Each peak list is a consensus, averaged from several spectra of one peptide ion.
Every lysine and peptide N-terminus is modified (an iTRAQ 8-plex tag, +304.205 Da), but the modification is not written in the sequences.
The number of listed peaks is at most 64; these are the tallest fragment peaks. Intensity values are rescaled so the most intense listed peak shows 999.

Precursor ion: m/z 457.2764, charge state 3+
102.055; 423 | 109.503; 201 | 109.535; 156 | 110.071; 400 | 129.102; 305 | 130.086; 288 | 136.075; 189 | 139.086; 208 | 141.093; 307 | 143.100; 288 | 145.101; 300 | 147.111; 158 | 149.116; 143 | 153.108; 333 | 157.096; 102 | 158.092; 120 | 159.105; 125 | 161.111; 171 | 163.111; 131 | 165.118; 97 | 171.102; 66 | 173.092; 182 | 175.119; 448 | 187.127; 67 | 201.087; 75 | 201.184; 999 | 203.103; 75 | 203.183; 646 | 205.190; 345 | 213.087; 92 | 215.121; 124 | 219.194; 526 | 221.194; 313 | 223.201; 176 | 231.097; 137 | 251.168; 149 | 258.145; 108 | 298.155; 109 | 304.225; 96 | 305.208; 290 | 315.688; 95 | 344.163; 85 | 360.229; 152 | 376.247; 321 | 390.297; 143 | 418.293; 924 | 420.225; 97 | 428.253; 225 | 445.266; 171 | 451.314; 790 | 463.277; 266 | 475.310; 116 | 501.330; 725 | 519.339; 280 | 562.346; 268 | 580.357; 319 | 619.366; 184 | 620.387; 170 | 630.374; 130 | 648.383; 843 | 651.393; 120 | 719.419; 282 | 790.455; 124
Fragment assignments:
imm(E) 102.055
tag ion 305.208
a1 390.297
b1 418.293
y1 451.314
b2-H2O 501.330
b2 519.339
y2-H2O 562.346
y2 580.357
a3 620.387
b3-H2O 630.374
b3 648.383
y3 651.393
b4 719.419
b5 790.455
Matches:
#1 LTEAAEK (confidence 99%)
PTMs: only the fixed ones; Matched intensity: 36%; Order not shown by the fragments: none

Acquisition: Species: Arabidopsis thaliana. Fragmentation type: HCD.